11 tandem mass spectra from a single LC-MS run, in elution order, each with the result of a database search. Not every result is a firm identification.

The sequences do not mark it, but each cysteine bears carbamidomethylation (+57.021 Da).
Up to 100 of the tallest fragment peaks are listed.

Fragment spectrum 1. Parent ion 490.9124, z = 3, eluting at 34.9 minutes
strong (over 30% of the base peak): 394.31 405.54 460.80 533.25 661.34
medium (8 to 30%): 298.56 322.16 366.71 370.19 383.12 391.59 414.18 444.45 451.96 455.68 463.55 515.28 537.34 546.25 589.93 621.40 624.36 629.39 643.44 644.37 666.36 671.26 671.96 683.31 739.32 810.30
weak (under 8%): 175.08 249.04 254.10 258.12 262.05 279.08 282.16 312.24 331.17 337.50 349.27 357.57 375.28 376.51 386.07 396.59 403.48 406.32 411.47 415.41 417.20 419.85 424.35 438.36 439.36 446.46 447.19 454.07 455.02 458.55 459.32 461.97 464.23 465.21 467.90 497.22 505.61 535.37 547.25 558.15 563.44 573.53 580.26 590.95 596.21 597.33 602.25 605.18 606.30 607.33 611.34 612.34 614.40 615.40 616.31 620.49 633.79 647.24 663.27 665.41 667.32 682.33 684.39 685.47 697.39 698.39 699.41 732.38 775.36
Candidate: GFKGAYDAQGTLS(+27.99)K, 0.90
Modified residues: formylation on S13 | Theoretical neutral mass: 1469.7151 Da | Order taken from the database: G1-Y6, G10-T11, S13-K14
Ion assignments:
262.05: y2
366.71: y7 2+
370.19: b7 2+
375.28: y3
405.54: b8 2+
460.80: b9-H2O 2+
515.28: y5-H2O
533.25: y5
606.30: b6-H2O
624.36: b6
661.34: y6
732.38: y7
739.32: b7
810.30: b8

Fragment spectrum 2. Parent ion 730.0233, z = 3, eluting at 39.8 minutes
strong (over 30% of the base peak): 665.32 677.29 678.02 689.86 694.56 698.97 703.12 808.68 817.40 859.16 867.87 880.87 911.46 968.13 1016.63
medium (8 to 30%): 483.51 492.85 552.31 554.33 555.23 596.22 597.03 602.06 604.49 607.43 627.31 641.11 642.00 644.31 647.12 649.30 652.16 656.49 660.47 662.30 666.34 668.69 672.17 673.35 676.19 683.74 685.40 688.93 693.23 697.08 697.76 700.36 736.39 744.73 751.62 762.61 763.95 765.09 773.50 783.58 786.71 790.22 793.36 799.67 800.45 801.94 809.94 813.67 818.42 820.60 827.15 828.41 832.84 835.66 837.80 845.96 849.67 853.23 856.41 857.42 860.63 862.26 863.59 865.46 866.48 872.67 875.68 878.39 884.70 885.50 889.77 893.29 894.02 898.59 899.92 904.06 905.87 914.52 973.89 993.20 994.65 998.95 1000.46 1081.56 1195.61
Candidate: (+27.99)-KPLSTPGFHNSEEAISSSGSK, 0.75 / K(+27.99)PLSTPGFHNSEEAISSSGSK, 0.10 / other, 0.15
Same sequence; the site is what is uncertain.
Ion assignments (top candidate):
552.31: y6
554.33: b10 2+
662.30: b12 2+
665.32: y7
678.02: y20 3+
736.39: y8
762.61: b14 2+
817.40: y16 2+
856.41: b8
865.46: y9
867.87: y17 2+
911.46: y18 2+
968.13: y19 2+
1016.63: y20 2+
1081.56: y11
1195.61: y12

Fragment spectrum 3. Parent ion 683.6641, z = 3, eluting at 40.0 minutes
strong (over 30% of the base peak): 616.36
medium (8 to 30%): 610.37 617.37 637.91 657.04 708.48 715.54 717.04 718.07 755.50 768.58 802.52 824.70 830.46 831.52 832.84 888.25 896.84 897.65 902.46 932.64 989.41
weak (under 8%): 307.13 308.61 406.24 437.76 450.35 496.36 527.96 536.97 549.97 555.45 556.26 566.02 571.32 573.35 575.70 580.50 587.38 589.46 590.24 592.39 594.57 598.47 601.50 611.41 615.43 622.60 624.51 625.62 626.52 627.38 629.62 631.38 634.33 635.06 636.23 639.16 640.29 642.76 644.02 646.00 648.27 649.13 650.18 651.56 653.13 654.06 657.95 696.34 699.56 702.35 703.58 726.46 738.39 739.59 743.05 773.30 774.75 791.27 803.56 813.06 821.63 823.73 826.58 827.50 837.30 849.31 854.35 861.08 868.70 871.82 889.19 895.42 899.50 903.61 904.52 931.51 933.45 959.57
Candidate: unidentified

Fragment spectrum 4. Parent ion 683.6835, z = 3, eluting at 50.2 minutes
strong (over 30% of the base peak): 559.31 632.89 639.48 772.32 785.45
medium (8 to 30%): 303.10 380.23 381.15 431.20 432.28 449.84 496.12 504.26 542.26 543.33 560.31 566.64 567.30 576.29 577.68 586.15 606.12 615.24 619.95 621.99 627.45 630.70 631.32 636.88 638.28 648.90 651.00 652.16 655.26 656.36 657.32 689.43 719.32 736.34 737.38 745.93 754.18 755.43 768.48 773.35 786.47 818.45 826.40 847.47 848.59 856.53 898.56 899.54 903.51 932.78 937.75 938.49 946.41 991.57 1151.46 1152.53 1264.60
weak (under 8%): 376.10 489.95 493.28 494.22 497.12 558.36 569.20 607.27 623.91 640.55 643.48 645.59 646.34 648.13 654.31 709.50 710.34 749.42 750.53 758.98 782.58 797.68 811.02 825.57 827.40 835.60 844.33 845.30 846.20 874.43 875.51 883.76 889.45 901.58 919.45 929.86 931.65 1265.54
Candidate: SPTN(+0.98)GGAGEPPGQLLLQQQR, 0.80 / other, 0.20
Ion assignments:
303.10: y2
431.20: y3
449.84: y7 2+
542.26: y4-NH3 or y9 2+
559.31: y4
560.31: y4 iso1
567.30: b13-H2O 2+
569.20: b7-NH3
576.29: b13 2+
586.15: b7
615.24: a8
623.91: b14-H2O 2+
632.89: b14 2+
639.48: y11 2+
654.31: y5-H2O
689.43: b15 2+
745.93: b16 2+
772.32: b9
773.35: b9 iso1
785.45: y6
786.47: y6 iso1
898.56: y7
1151.46: b13
1152.53: b13 iso1
1264.60: b14
1265.54: b14 iso1

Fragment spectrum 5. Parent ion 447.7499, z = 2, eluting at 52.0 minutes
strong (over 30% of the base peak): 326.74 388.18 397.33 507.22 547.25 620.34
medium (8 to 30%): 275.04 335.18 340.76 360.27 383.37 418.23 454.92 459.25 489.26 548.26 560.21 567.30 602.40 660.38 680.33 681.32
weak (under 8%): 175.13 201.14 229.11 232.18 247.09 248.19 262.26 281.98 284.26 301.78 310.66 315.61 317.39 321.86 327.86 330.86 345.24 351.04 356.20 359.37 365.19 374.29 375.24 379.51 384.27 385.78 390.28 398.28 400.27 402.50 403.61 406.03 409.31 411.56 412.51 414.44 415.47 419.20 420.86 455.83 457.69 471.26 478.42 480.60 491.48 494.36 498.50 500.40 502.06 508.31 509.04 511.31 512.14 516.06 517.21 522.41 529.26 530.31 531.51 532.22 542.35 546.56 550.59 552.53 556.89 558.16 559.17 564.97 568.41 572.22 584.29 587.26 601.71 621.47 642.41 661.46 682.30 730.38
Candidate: (+27.99)-FVIATSTK, 0.90
Modified residues: formylation on the N-terminus | Theoretical neutral mass: 893.4858 Da | Order taken from the database: F1-V2, S6-K8
Ion assignments:
247.09: a2
275.04: b2
335.18: y3
360.27: a3 or y7 2+
388.18: b3
418.23: y4-H2O
459.25: b4
489.26: y5-H2O
507.22: y5
508.31: y5 iso1
560.21: b5
602.40: y6-H2O
620.34: y6
621.47: y6 iso1
730.38: b7-H2O

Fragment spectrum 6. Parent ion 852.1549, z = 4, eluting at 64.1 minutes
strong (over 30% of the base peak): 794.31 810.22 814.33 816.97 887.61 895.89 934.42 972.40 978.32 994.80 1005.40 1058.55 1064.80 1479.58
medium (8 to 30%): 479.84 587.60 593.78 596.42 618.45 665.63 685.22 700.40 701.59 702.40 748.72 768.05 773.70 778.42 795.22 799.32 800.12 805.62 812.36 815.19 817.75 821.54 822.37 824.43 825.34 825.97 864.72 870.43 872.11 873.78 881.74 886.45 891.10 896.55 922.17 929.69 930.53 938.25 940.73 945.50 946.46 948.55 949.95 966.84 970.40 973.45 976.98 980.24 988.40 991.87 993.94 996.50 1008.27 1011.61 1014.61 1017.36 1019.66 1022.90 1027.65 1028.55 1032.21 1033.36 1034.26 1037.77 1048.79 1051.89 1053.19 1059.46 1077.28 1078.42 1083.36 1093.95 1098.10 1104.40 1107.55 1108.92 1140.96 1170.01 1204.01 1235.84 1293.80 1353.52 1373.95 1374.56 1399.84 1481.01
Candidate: TLCVIDPENRDSLEETDIDIATEDKSPIDT isolated at M+1, 0.75 / other, 0.25
Ion assignments:
799.32: b7
886.45: b15 2+ or y8-H2O
946.46: y17 2+
994.80: b17 2+
1005.40: y9
1481.01: b26 2+

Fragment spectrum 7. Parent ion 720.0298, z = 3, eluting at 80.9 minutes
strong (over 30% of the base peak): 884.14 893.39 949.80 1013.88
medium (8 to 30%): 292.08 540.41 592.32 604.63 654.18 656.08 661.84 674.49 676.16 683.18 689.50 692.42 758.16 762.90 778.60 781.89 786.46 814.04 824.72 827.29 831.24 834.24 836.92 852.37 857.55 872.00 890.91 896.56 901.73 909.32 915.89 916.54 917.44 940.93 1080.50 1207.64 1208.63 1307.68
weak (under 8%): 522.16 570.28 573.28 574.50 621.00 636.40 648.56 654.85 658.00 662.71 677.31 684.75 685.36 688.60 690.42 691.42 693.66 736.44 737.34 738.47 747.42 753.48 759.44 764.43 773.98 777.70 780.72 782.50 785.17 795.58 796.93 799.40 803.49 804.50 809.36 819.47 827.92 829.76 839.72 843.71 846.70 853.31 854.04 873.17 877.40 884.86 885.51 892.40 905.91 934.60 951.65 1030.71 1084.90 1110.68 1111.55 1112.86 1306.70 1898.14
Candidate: (+27.99)-APEVSQYIYQVYDSILKN, 0.30 / APEVS(+27.99)QYIYQVYDSILKN, 0.05 / other, 0.65
Same sequence; the site is what is uncertain.
Ion assignments (top candidate):
540.41: y9 2+ or b9 2+
604.63: b10 2+
654.18: b11 2+
689.50: y6
786.46: b7-NH3
803.49: b7
827.29: b14-H2O 2+
852.37: y7
853.31: y7 iso1
884.14: b15-H2O 2+
893.39: b15 2+
916.54: b8
917.44: b8 iso1
949.80: b16 2+
951.65: y8
1013.88: b17 2+
1207.64: b10
1306.70: b11

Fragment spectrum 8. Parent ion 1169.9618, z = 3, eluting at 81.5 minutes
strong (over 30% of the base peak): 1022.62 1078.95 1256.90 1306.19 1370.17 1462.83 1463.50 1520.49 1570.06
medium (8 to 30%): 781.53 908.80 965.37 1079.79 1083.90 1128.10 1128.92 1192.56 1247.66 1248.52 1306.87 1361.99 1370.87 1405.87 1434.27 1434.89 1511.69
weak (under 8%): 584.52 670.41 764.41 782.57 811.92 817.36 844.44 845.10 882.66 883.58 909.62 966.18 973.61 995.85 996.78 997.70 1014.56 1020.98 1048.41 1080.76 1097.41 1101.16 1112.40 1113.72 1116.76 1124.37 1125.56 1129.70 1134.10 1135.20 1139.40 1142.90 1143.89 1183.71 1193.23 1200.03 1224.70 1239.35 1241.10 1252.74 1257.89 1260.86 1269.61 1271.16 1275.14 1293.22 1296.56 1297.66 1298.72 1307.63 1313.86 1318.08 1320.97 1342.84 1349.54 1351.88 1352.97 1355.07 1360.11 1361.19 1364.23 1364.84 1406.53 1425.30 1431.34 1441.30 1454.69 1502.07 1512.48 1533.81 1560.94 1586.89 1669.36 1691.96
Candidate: VAAQVDGGAQVQQVLN(+0.98)IECLRDFLTPPLLSVR, 0.65 / other, 0.35
Ion assignments:
781.53: y7
782.57: y7 iso1
882.66: y8
883.58: y8 iso1
908.80: y15 2+
965.37: y16 2+
1022.62: y17 2+
1078.95: y18 2+
1083.90: y29-H2O 3+ or y29-NH3 3+
1128.92: y19 2+
1192.56: y20 2+
1247.66: y21-H2O 2+
1252.74: b13
1256.90: y21 2+
1306.19: y22 2+
1364.23: b25 2+
1370.17: y23 2+
1405.87: y24 2+
1434.27: y25 2+
1462.83: y26 2+
1511.69: y27-H2O 2+ or y27-NH3 2+
1520.49: y27 2+
1570.06: y28 2+
1669.36: y30 2+

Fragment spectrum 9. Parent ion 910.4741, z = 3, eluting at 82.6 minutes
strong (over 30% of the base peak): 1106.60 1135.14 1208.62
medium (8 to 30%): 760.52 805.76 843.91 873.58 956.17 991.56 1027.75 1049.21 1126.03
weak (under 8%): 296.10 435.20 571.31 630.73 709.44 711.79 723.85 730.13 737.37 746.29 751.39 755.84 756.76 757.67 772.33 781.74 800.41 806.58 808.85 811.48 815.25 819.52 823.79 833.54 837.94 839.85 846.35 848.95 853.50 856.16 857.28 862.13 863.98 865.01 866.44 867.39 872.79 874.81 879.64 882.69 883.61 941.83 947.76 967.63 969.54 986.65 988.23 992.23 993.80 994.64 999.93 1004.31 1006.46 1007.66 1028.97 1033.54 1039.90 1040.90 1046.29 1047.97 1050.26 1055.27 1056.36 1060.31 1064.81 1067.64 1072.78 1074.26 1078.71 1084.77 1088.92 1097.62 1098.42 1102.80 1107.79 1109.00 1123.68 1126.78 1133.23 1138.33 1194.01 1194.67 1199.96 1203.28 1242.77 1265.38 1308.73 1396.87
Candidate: ISLFGN(+0.98)DATSIVNCLHILGQTLDAR, 0.75 / ISLFGNDATSIVN(+0.98)CLHILGQTLDAR, 0.10 / other, 0.15
Same sequence; the site is what is uncertain.
Ion assignments (top candidate):
760.52: y7
805.76: y14 2+
819.52: b8
843.91: y23 3+
873.58: y8
956.17: y17 2+
986.65: y9
991.56: y18 2+
1007.66: b10
1049.21: y19 2+
1106.60: y20 2+
1123.68: y10
1126.03: y21-H2O 2+
1135.14: y21 2+
1208.62: y22 2+
1396.87: y12

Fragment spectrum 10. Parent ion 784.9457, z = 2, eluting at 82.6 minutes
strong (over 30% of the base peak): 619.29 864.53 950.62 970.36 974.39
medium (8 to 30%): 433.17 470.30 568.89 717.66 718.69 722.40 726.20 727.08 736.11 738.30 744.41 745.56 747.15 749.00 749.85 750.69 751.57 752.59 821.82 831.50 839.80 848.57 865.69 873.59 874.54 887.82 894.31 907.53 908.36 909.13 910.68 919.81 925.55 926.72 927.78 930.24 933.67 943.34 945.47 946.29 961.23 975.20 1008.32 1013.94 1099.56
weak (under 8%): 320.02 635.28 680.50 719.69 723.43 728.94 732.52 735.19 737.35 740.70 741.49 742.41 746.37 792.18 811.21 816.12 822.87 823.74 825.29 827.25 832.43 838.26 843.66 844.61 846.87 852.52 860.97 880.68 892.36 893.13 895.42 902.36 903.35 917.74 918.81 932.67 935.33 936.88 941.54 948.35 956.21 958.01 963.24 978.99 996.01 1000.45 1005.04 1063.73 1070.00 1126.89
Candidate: (+27.99)-SGFLWPGLNVPLIK, 0.35 / other, 0.65
Ion assignments:
320.02: b3
433.17: b4
470.30: y4
568.89: y10 2+
619.29: b5
950.62: y9
1000.45: b9
1099.56: b10

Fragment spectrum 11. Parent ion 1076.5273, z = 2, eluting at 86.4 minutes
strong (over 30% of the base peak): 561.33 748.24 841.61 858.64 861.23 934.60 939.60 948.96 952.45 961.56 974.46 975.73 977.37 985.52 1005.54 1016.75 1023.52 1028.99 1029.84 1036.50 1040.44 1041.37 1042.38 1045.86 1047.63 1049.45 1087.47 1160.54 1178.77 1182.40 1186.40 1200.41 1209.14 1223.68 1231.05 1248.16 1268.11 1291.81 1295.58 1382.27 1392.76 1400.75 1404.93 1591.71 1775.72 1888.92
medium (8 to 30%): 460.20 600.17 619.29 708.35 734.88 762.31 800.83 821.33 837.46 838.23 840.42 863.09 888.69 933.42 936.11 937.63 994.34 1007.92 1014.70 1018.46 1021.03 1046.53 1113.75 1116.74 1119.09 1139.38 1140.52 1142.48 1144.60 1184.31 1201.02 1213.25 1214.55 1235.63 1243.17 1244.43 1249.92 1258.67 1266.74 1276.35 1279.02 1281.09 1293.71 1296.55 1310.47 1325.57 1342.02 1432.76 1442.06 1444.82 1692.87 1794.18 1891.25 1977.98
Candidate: (+27.99)-GDMSEAELLILDEFTTLAR, 0.90
Modified residues: formylation on the N-terminus | Theoretical neutral mass: 2151.0406 Da | Order taken from the database: G1-A6, T16-A18
Ion assignments:
460.20: y4
561.33: y5
619.29: b6
708.35: y6
748.24: b7
837.46: y7
861.23: b8
952.45: y8
974.46: b9
1087.47: b10
1178.77: y10
1200.41: b11
1291.81: y11
1404.93: y12
1444.82: b13
1591.71: b14
1692.87: b15
1888.92: b17-H2O
1977.98: b18

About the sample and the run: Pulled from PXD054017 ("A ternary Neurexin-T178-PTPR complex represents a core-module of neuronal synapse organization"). The study's record names Mus musculus and Rattus norvegicus. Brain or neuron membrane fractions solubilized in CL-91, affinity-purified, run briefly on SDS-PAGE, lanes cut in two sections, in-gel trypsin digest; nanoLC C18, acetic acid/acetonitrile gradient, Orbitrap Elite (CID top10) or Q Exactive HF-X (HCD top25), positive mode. The enzyme used for digestion was trypsin. Low-resolution MS/MS; allow 0.5 m/z on fragment masses.